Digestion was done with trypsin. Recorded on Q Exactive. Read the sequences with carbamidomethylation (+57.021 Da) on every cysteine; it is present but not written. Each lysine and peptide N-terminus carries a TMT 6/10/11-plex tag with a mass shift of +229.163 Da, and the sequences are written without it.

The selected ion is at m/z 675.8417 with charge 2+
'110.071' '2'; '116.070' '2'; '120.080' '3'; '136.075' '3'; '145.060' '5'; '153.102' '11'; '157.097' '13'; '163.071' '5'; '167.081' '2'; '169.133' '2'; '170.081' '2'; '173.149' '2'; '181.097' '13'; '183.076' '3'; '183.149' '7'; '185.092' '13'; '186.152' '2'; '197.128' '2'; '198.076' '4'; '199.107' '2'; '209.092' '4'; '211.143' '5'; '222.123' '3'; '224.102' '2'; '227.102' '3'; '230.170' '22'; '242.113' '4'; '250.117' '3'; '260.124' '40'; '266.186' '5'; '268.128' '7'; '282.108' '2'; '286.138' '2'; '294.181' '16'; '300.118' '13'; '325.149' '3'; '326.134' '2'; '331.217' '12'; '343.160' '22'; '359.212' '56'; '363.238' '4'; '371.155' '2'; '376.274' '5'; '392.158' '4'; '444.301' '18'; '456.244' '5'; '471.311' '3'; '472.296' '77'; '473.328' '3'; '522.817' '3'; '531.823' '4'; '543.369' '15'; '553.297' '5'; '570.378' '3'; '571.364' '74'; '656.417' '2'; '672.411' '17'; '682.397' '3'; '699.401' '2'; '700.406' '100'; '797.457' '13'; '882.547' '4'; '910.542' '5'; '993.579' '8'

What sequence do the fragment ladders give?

Precursor: m/z 675.8417; charge: 2+; neutral mass: 1349.669 Da.

From the N-terminus, the b series, with one proton (1.007) as its origin:
b1 359.212: +358.205 = E with the terminal +229.16
b2 472.296: +113.084 = L/I
b3 571.364: +99.068 = V
b4 700.406: +129.042 = E
b5 797.457: +97.051 = P
b6 910.542: +113.085 = L/I
From the last b ion to the whole peptide (MH+ - H2O): 422.12 = a stretch that the mass alone does not identify

So far the sequence reads ELVEPL<gap 422.12>, with masses in place of the unread parts. Any L could be I.

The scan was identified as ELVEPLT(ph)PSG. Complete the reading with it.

422.12: T(ph)PSG, 422.120 by calculation
Calculated mass 1349.668 Da; observed 1349.669 Da.

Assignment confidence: firm, 99%
Assignments: y2-18 (145.060), internal-PS-28 (157.097), y2 (163.071), internal-PS-18 (167.081), internal-PL-28 (183.149), internal-PS (185.092), internal-EP-28 (199.107), internal-EP-18 (209.092), internal-PL (211.143), internal-EP (227.102), tag ion (230.170), y3-18 (242.113), y3 (260.124), a1 (331.217), y4-98 (343.160), b1 (359.212), internal-PLT(ph) (392.158), a2 (444.301), y5-98 (456.244), b2 (472.296), a3 (543.369), y6-98 (553.297), b3 (571.364), a4 (672.411), b4-18 (682.397), b4 (700.406), b5 (797.457), a6 (882.547), b6 (910.542), b7-98 (993.579)